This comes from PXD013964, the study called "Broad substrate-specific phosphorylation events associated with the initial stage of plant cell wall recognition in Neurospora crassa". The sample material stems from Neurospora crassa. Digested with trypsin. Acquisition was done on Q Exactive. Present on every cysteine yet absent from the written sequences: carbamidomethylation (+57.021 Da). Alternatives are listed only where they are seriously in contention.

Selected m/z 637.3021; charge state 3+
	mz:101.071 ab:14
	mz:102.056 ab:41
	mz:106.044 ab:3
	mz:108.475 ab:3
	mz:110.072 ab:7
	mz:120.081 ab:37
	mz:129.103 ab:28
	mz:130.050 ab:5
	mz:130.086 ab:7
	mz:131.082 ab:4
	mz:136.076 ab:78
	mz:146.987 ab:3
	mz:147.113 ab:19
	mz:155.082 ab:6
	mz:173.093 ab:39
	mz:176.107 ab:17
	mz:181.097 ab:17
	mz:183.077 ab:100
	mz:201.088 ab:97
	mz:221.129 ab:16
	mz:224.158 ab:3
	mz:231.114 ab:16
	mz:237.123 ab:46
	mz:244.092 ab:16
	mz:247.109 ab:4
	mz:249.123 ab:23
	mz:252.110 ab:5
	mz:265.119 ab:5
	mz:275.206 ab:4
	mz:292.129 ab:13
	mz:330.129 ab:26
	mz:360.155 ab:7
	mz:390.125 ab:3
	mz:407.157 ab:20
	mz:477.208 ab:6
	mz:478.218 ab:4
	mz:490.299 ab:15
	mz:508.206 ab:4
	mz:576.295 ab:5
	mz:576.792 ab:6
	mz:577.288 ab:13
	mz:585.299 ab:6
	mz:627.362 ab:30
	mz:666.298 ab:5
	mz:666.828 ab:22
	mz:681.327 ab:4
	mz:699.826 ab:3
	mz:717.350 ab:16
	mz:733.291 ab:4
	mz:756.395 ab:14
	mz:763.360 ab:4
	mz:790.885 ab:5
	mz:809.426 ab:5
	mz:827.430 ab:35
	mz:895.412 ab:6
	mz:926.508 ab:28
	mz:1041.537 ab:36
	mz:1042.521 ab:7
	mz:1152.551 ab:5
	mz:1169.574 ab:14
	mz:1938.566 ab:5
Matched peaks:
y1	147.113
y2	275.206
y4	490.299
y5	627.362
y6	756.395
y7	827.430
y8	926.508
y9	1041.537
y10	1169.574
y10++	585.299
y11++	666.828
y12++	717.350
y13++	790.885
b1	130.050
b2	201.088
b3	330.129
y1-H2O	129.103
y1-NH3	130.086
y7-H2O	809.426
y10-NH3	1152.551
y10-H2O++	576.295
y10-NH3++	576.792
b2-H2O	183.077
a1	102.056
a2	173.093
int. FT-CO	221.129
int. FT-H2O	231.114
int. TY-CO	237.123
int. QD	244.092
int. TY-H2O	247.109
int. FT	249.123
int. HN	252.110
int. TY	265.119
int. YQ	292.129
int. YQD	407.157
int. TYQD	508.206
Q immonium	101.071
H immonium	110.072
F immonium	120.081
Y immonium	136.076
Sequence: (ac)-SAEFTYQDVAEHNTKK
Reliability: 99%
PTMs: acetylation on the N-terminus
Formula: C83H124N22O30
Calculated mass: 1908.8854 Da
Precursor mass error: -0.5 ppm
Protein match: Probable cytochrome b5 (B23L21.190, Q9P5L0)
Protein's organism: Neurospora crassa
Neutral mass: 1908.884 Da
Order not fixed by the main ion series: N13-T14